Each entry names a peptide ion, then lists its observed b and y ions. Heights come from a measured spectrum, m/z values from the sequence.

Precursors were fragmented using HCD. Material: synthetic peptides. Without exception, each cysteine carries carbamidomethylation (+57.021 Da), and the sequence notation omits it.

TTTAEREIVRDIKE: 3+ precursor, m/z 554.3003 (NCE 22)
<pre>
m/z 148.060, intensità 30 y1+
m/z 203.103, intensità 13 b2+
m/z 276.155, intensità 4 y2+
m/z 389.239, intensità 33 y3+
m/z 436.764, intensità 5 y7++
m/z 579.336, intensità 4 y9++
m/z 636.831, intensità 100 b11++
m/z 679.375, intensità 8 y11++
m/z 693.373, intensità 5 b12++
m/z 729.899, intensità 56 y12++
m/z 757.420, intensità 55 b13++
m/z 780.423, intensità 7 y13++
m/z 789.374, intensità 2 b7+
</pre>

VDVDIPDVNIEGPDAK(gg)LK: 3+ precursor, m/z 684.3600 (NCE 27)
<pre>
m/z 147.113, intensità 5 y1+
m/z 215.103, intensità 34 b2+
m/z 260.197, intensità 5 y2+
m/z 314.171, intensità 7 b3+
m/z 393.229, intensità 9 y6++
m/z 421.740, intensità 6 y7++
m/z 429.198, intensità 32 b4+
m/z 486.261, intensità 1 y8++
m/z 502.335, intensità 5 y3+
m/z 542.282, intensità 18 b5+
m/z 542.803, intensità 1 y9++
m/z 573.372, intensità 9 y4+
m/z 639.335, intensità 4 b6+
m/z 649.359, intensità 3 y11++
m/z 754.362, intensità 4 b7+
m/z 755.399, intensità 100 y13++
m/z 785.452, intensità 19 y6+
m/z 811.941, intensità 16 y14++
m/z 842.473, intensità 54 y7+
m/z 853.430, intensità 2 b8+
m/z 869.455, intensità 5 y15++
m/z 896.442, intensità 2 b16++
m/z 918.989, intensità 5 y16++
m/z 967.473, intensità 13 b9+
m/z 971.516, intensità 44 y8+
m/z 1084.600, intensità 9 y9+
m/z 1198.643, intensità 12 y10+
m/z 1297.711, intensità 2 y11+
m/z 1412.738, intensità 1 y12+
m/z 1509.791, intensità 6 y13+
</pre>

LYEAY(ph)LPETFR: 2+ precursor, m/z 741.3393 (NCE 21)
<pre>
m/z 175.119, intensità 4 y1+
m/z 277.155, intensità 64 b2+
m/z 322.187, intensità 6 y2+
m/z 406.197, intensità 43 b3+
m/z 423.235, intensità 9 y3+
m/z 477.234, intensità 23 b4+
m/z 538.744, intensità 5 y8++
m/z 552.278, intensità 3 y4+
m/z 603.266, intensità 70 y9++
m/z 649.330, intensità 100 y5+
m/z 684.797, intensità 37 y10++
m/z 720.264, intensità 34 b5+
m/z 762.414, intensità 41 y6+
m/z 833.348, intensità 41 b6+
m/z 1005.444, intensità 52 y7+
m/z 1059.443, intensità 3 b8+
m/z 1076.481, intensità 76 y8+
m/z 1160.491, intensità 2 b9+
m/z 1205.524, intensità 44 y9+
m/z 1307.560, intensità 2 b10+
</pre>

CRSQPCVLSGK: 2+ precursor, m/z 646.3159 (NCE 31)
<pre>
m/z 147.113, intensità 49 y1+
m/z 204.134, intensità 62 y2+
m/z 291.166, intensità 100 y3+
m/z 395.160, intensità 22 b6++
m/z 404.250, intensità 43 y4+
m/z 444.694, intensità 31 b7++
m/z 501.236, intensità 10 b8++
m/z 532.230, intensità 40 b4+
m/z 760.402, intensità 34 y7+
m/z 789.313, intensità 25 b6+
m/z 888.381, intensità 96 b7+
m/z 975.493, intensità 11 y9+
m/z 1001.466, intensità 72 b8+
m/z 1088.498, intensità 47 b9+
m/z 1145.519, intensità 44 b10+
</pre>

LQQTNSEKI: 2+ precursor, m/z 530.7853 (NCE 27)
<pre>
m/z 132.102, intensità 3 y1+
m/z 242.150, intensità 66 b2+
m/z 260.197, intensità 12 y2+
m/z 370.208, intensità 9 b3+
m/z 389.239, intensità 3 y3+
m/z 410.214, intensità 2 y7++
m/z 465.238, intensità 20 b8++
m/z 471.256, intensità 2 b4+
m/z 474.243, intensità 15 y8++
m/z 476.271, intensità 7 y4+
m/z 590.314, intensità 9 y5+
m/z 672.331, intensità 1 b6+
m/z 691.362, intensità 30 y6+
m/z 819.421, intensità 100 y7+
m/z 929.469, intensità 2 b8+
m/z 947.479, intensità 11 y8+
</pre>

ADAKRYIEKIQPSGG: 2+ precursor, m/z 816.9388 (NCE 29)
<pre>
m/z 220.093, intensità 14 y3+
m/z 317.146, intensità 100 y4+
m/z 445.204, intensità 15 y5+
m/z 538.298, intensità 6 b9++
m/z 594.840, intensità 11 b10++
m/z 658.870, intensità 60 b11++
m/z 686.383, intensità 7 y7+
m/z 707.396, intensità 6 b12++
m/z 723.907, intensità 49 y13++
m/z 750.912, intensità 16 b13++
m/z 779.423, intensità 6 b14++
m/z 815.426, intensità 3 y8+
m/z 818.452, intensità 7 b7+
m/z 947.495, intensità 8 b8+
m/z 1075.589, intensità 15 b9+
m/z 1188.674, intensità 24 b10+
m/z 1316.732, intensità 57 b11+
</pre>

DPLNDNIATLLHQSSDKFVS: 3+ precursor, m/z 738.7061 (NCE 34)
<pre>
m/z 106.050, intensità 5 y1+
m/z 205.118, intensità 27 y2+
m/z 213.087, intensità 100 b2+
m/z 326.171, intensità 46 b3+
m/z 352.187, intensità 6 y3+
m/z 440.214, intensità 23 b4+
m/z 480.282, intensità 10 y4+
m/z 517.749, intensità 12 y9++
m/z 574.291, intensità 4 y10++
m/z 595.309, intensità 2 y5+
m/z 659.344, intensità 7 b12++
m/z 669.284, intensità 12 b6+
m/z 681.357, intensità 6 y12++
m/z 682.341, intensità 7 y6+
m/z 716.875, intensità 18 y13++
m/z 769.373, intensità 14 y7+
m/z 773.417, intensità 5 y14++
m/z 782.368, intensità 10 b7+
m/z 810.405, intensità 6 b15++
m/z 830.439, intensità 8 y15++
m/z 853.405, intensità 4 b8+
m/z 867.918, intensità 5 b16++
m/z 887.952, intensità 8 y16++
m/z 897.431, intensità 7 y8+
m/z 944.974, intensità 18 y17++
m/z 1001.516, intensità 4 y18++
m/z 1034.490, intensità 22 y9+
m/z 1067.537, intensità 4 b10+
m/z 1147.574, intensità 10 y10+
m/z 1180.621, intensità 5 b11+
m/z 1260.658, intensità 5 y11+
m/z 1361.706, intensità 7 y12+
m/z 1432.743, intensità 12 y13+
</pre>

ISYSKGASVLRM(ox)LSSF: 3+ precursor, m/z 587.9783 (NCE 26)
<pre>
m/z 166.086, intensità 100 y1+
m/z 201.123, intensità 23 b2+
m/z 253.118, intensità 62 y2+
m/z 340.150, intensità 8 y3+
m/z 364.187, intensità 1 b3+
m/z 397.706, intensità 1 b8++
m/z 435.231, intensità 2 y7++
m/z 447.240, intensità 2 b9++
m/z 451.219, intensità 3 b4+
m/z 579.314, intensità 3 b5+
m/z 581.833, intensità 5 b11++
m/z 655.350, intensità 19 b12++
m/z 656.358, intensità 5 y12++
m/z 699.874, intensità 6 y13++
m/z 707.372, intensità 2 b7+
m/z 711.892, intensità 37 b13++
m/z 755.408, intensità 57 b14++
m/z 781.406, intensità 42 y14++
m/z 794.404, intensità 4 b8+
m/z 798.924, intensità 56 b15++
m/z 824.922, intensità 45 y15++
m/z 869.455, intensità 6 y7+
m/z 893.473, intensità 4 b9+
m/z 1055.555, intensità 1 y9+
</pre>

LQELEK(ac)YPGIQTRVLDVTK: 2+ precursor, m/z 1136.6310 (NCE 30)
<pre>
m/z 147.113, intensità 4 y1+
m/z 242.150, intensità 21 b2+
m/z 248.160, intensità 11 y2+
m/z 347.229, intensità 17 y3+
m/z 371.193, intensità 32 b3+
m/z 462.256, intensità 9 y4+
m/z 484.277, intensità 10 b4+
m/z 575.340, intensità 2 y5+
m/z 613.319, intensità 8 b5+
m/z 663.891, intensità 2 y12++
m/z 671.356, intensità 1 b11++
m/z 674.408, intensità 1 y6+
m/z 783.425, intensità 15 b6+
m/z 830.475, intensità 7 y14++
m/z 894.996, intensità 2 y15++
m/z 931.557, intensità 6 y8+
m/z 946.488, intensità 14 b7+
m/z 951.538, intensità 5 y16++
m/z 963.520, intensità 2 b16++
m/z 1013.054, intensità 1 b17++
m/z 1016.060, intensità 7 y17++
m/z 1059.616, intensità 13 y9+
m/z 1080.089, intensità 1 y18++
m/z 1229.721, intensità 7 y11+
m/z 1326.774, intensità 100 y12+
m/z 1489.837, intensità 25 y13+
m/z 1659.943, intensità 8 y14+
m/z 1788.985, intensità 5 y15+
m/z 1811.006, intensità 2 b15+
</pre>

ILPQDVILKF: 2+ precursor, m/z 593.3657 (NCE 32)
<pre>
m/z 166.086, intensità 11 y1+
m/z 227.175, intensità 22 b2+
m/z 294.181, intensità 26 y2+
m/z 407.265, intensità 10 y3+
m/z 431.755, intensità 1 y7++
m/z 480.282, intensità 100 y8++
m/z 520.349, intensità 5 y4+
m/z 536.824, intensità 4 y9++
m/z 567.314, intensità 2 b5+
m/z 619.418, intensità 5 y5+
m/z 666.382, intensità 42 b6+
m/z 734.445, intensità 15 y6+
m/z 779.466, intensità 2 b7+
m/z 862.503, intensità 12 y7+
m/z 959.556, intensità 69 y8+
m/z 1072.640, intensità 2 y9+
</pre>

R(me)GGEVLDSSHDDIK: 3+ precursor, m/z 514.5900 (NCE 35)
<pre>
m/z 147.113, intensità 42 y1+
m/z 260.197, intensità 55 y2+
m/z 285.167, intensità 5 b3+
m/z 314.158, intensità 4 y5++
m/z 357.674, intensità 3 y6++
m/z 375.224, intensità 5 y3+
m/z 401.190, intensità 3 y7++
m/z 414.210, intensità 100 b4+
m/z 458.704, intensità 3 y8++
m/z 490.251, intensità 12 y4+
m/z 513.278, intensità 98 b5+
m/z 515.246, intensità 1 y9++
m/z 526.760, intensità 4 b10++
m/z 584.273, intensità 24 b11++
m/z 626.362, intensità 19 b6+
m/z 627.310, intensità 12 y5+
m/z 641.787, intensità 73 b12++
m/z 714.342, intensità 10 y6+
m/z 741.389, intensità 46 b7+
m/z 801.374, intensità 16 y7+
m/z 828.421, intensità 9 b8+
m/z 915.453, intensità 26 b9+
m/z 916.401, intensità 25 y8+
m/z 1029.485, intensità 4 y9+
</pre>

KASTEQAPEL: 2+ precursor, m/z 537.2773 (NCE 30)
<pre>
m/z 132.102, intensità 26 y1+
m/z 200.139, intensità 2 b2+
m/z 261.145, intensità 4 y2+
m/z 287.171, intensità 2 b3+
m/z 323.164, intensità 6 b6++
m/z 358.197, intensità 80 y3+
m/z 358.682, intensità 7 b7++
m/z 388.219, intensità 2 b4+
m/z 407.209, intensità 6 b8++
m/z 429.234, intensità 11 y4+
m/z 471.730, intensità 1 b9++
m/z 645.320, intensità 13 b6+
m/z 716.357, intensità 100 b7+
m/z 813.410, intensità 3 b8+
m/z 942.453, intensità 37 b9+
</pre>

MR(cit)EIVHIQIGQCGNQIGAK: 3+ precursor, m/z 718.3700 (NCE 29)
<pre>
m/z 147.113, intensità 9 y1+
m/z 218.150, intensità 3 y2+
m/z 275.171, intensità 34 y3+
m/z 289.133, intensità 26 b2+
m/z 384.197, intensità 10 b6++
m/z 388.255, intensità 15 y4+
m/z 418.175, intensità 9 b3+
m/z 424.208, intensità 14 y8++
m/z 440.739, intensità 10 b7++
m/z 488.237, intensità 3 y9++
m/z 504.768, intensità 23 b8++
m/z 516.314, intensità 7 y5+
m/z 516.748, intensità 3 y10++
m/z 561.310, intensità 2 b9++
m/z 573.290, intensità 8 y11++
m/z 589.821, intensità 9 b10++
m/z 630.357, intensità 7 y6+
m/z 637.320, intensità 3 y12++
m/z 687.378, intensità 49 y7+
m/z 762.391, intensità 31 y14++
m/z 767.387, intensità 7 b6+
m/z 811.925, intensità 20 y15++
m/z 847.409, intensità 56 y8+
m/z 868.467, intensità 24 y16++
m/z 880.471, intensità 8 b7+
m/z 883.427, intensità 3 b15++
m/z 932.989, intensità 100 y17++
m/z 975.468, intensità 11 y9+
m/z 1008.530, intensità 12 b8+
m/z 1011.531, intensità 10 y18++
m/z 1032.489, intensità 66 y10+
m/z 1121.614, intensità 5 b9+
m/z 1145.573, intensità 30 y11+
m/z 1178.635, intensità 6 b10+
m/z 1273.632, intensità 15 y12+
m/z 1306.694, intensità 2 b11+
m/z 1386.716, intensità 10 y13+
</pre>